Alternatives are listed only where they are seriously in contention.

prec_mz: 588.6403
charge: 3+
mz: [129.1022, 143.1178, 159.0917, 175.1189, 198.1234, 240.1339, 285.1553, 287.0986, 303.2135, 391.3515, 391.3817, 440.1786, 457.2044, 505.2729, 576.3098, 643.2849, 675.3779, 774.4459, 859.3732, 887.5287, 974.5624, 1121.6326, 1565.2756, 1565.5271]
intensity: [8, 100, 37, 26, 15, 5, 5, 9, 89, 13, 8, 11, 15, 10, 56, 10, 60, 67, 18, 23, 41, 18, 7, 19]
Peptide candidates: {"[+57.0215]-LNGDWFSIVVASDKR": 0.70, "anything else": 0.30}
Observed mass: 1762.899 Da
Labelled peaks: a1 = 143.1178, y2 = 303.2135, y7 = 774.4459, y6 = 675.3779, y5 = 576.3098, y9 = 974.5624, imm. W = 159.0917, y1 = 175.1189, y8 = 887.5287, y10 = 1121.6326, b7-H2O = 859.3732, b4 = 457.2044, b4-NH3 = 440.1786, y4 = 505.2729, b5 = 643.2849, NGD internal = 287.0986, b2 = 285.1553

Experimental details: The sample was prepared from Rattus norvegicus. Experimental condition: method: nanoLC-MS/MS, data-dependent acquisition, label-free. Enzyme: trypsin.